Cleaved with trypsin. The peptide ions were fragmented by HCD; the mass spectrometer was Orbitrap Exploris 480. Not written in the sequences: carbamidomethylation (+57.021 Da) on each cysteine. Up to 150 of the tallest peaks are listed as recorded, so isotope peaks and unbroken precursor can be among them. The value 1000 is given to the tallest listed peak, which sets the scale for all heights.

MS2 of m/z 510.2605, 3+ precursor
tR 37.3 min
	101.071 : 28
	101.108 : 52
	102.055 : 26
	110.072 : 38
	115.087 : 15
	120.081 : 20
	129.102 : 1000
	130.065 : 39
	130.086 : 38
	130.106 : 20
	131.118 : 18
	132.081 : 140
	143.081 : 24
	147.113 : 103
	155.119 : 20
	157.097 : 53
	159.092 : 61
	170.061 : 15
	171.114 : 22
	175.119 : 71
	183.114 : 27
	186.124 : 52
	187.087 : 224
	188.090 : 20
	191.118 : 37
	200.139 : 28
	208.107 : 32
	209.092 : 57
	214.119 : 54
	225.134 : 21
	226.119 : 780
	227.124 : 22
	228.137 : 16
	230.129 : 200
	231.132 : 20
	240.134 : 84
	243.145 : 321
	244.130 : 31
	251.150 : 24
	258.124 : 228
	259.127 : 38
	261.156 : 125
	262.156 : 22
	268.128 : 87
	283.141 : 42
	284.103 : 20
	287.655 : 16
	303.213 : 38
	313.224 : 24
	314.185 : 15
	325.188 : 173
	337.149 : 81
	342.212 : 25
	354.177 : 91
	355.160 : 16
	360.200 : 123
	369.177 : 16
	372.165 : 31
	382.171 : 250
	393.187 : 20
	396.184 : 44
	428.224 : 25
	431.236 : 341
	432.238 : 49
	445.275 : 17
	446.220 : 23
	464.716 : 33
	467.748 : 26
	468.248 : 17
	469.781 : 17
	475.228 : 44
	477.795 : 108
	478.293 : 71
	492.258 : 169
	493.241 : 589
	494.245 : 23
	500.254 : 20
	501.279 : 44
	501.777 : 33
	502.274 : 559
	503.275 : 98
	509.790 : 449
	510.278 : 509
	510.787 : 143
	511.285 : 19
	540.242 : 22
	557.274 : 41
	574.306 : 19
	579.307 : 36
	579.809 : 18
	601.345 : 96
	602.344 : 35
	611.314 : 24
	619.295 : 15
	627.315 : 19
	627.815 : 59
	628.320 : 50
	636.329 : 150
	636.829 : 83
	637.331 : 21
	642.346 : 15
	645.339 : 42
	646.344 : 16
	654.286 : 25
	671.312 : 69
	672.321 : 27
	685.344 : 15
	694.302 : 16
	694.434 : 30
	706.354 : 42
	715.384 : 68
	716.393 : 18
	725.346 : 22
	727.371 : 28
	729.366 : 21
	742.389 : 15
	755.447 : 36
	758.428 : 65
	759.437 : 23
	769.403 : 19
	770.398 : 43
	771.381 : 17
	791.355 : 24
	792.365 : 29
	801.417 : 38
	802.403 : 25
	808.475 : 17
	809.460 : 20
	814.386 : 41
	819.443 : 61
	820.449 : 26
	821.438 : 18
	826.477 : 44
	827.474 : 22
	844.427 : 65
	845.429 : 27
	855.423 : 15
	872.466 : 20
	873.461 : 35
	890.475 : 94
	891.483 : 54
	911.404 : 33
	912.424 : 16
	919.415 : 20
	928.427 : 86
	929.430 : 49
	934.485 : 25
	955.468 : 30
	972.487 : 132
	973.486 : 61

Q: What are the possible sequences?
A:
1) AWNGKQENVAAGQR, very strong

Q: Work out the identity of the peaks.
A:
- 175.119: y1
- 360.200: y3
- 431.236: y4
- 502.274: y5
- 601.345: y6
- 715.384: y7
- 844.427: y8
- 972.487: y9
- 579.307: y11++
- 636.329: y12++
- 729.366: y13++
- 258.124: b2
- 372.165: b3
- 685.344: b6
- 814.386: b7
- 928.427: b8
- 464.716: b8++
- 955.468: y9-NH3
- 627.315: y12-H2O++
- 627.815: y12-NH3++
- 911.404: b8-NH3
- 230.129: a2
- 314.185: GKQ internal
- 428.224: NGKQ internal
- 101.071: imm(Q)
- 101.108: imm(K)
- 102.055: imm(E)
- 159.092: imm(W)
- 231.132: a2 M+1
- 259.127: b2 M+1
- 432.238: y4 M+1
- 503.275: y5 M+1
- 579.809: y11++ M+1
- 602.344: y6 M+1
- 628.320: y12-NH3++ M+1
- 636.829: y12++ M+1
- 637.331: y12++ M+2
- 716.393: y7 M+1
- 845.429: y8 M+1
- 929.430: b8 M+1
- 973.486: y9 M+1
Further peaks fit a co-eluting peptide: KALNM[Oxidation]AINK, 2+, precursor 509.79. Ions: y1 147.113, b2 200.139, y2 261.156, b3 313.224, y4 445.275, b5 574.306, b6 645.339, y6 706.354, b7 758.428, y7 819.443, b8 872.466, y8 890.475